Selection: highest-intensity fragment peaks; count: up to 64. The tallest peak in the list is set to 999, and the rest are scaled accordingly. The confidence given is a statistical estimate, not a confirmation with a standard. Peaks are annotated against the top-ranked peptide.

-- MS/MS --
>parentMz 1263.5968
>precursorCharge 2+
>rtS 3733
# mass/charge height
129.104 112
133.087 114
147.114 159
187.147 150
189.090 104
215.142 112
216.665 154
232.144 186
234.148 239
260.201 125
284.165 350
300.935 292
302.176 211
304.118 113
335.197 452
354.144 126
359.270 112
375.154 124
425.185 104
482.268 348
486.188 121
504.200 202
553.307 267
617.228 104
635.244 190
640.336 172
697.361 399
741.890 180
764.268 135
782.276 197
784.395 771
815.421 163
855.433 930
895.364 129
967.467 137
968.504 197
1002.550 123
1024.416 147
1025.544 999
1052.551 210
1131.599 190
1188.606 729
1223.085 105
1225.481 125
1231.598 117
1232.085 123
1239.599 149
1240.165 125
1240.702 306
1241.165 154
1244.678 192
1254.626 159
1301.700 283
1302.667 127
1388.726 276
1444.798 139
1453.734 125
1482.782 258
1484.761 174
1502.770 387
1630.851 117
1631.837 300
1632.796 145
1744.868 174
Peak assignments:
147.114	y1
234.148	y2
335.197	y3
482.268	y4
553.307	y5
640.336	y6
697.361	y7
784.395	y8
855.433	y9
1025.544	y11
1188.606	y12
1301.700	y13
1388.726	y14
1502.770	y15
189.090	b2
304.118	b3
375.154	b4
504.200	b5
635.244	b6
782.276	b7
895.364	b8
1024.416	b9
1225.481	b11
129.104	y1-H2O
1484.761	y15-H2O
486.188	b5-H2O
617.228	b6-H2O
764.268	b7-H2O
1231.598	precursor-CH4SO 2+
Plausible peptides:
  TSDAEMM(ox)LENSLYGLASGSAFTSK, 0.99
Modified residues: oxidation on M7 | Cleavages seen: 21 of 23 | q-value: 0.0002 | Source protein: Lipoteichoic acid synthase (ltaSB, A0A1D2LX46) | Residues: 303-326 | Protein's organism: Brochothrix thermosphacta | Precursor neutral mass: 2525.179 Da | Order not fixed by the main ion series: T1-S2, G14-L15

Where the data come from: The sample: material: bacterial cells; medium: meat simulation medium; time: exponential growth phase. Protease used: trypsin. The peptide ions were fragmented by HCD; the mass spectrometer was Q Exactive HF-X.